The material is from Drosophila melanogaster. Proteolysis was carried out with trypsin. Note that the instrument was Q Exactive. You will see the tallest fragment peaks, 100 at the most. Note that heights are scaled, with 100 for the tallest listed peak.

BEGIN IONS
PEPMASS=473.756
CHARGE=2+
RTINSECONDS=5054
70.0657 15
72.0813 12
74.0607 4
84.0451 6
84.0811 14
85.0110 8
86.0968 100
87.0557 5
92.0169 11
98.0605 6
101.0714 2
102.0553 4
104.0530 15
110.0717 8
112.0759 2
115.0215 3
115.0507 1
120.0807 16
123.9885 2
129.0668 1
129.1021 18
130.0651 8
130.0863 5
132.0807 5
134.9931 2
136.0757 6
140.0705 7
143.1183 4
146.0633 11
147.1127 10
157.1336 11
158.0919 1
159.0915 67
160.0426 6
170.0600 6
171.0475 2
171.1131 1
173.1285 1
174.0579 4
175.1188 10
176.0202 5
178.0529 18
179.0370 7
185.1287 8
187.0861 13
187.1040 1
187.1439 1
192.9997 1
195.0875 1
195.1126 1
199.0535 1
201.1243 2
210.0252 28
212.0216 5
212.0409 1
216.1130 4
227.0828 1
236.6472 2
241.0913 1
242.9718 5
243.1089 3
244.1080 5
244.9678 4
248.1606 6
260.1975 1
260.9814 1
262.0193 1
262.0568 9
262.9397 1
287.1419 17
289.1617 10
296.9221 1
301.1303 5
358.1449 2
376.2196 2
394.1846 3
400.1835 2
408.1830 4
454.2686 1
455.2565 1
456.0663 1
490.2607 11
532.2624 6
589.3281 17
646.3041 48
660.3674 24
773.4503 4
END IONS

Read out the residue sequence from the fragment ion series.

The precursor at m/z 473.756, charge 2+, has a neutral mass of 945.497 Da.

The y series goes from the C-terminus, and its starting value is water plus a proton (19.018):
y1 147.1127: +128.0949 = K
y2 248.1606: +101.0479 = T
y3 376.2196: +128.0590 = Q
y4 490.2607: +114.0411 = N
y5 589.3281: +99.0674 = V
y6 660.3674: +71.0393 = A
y7 773.4503: +113.0829 = L/I
Intact peptide (MH+) less the final y ion: 173.05 = M with the terminal +42.01

Take a proton (1.007) as the start and read the b series from the N-terminus:
b1 174.0579: +173.0506 = M with the terminal +42.01
b2 287.1419: +113.0840 = L/I

Match: [+42.0106]-MLAVNQTK, calculated mass 945.495 Da. The mass differences alone cannot distinguish L from I.

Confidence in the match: 99%
Marked peaks: L/I immonium 86.0968, y6 660.3674, y1-18 129.1021, b2 287.1419, y5 589.3281, M immonium 104.0530, K-17 immonium 84.0811, V immonium 72.0813, a1 146.0633, y4 490.2607, y1 147.1127, y2 248.1606, Q-17 immonium 84.0451, y1-17 130.0863, N immonium 87.0557, y7 773.4503, T immonium 74.0607, b1 174.0579, y3 376.2196, Q immonium 101.0714
Another precursor seems to contribute: GGWGGGWGGR (2+), giving b2 115.0507, y1 175.1188, y3 289.1617, b3 301.1303, y5 532.2624, y7 646.3041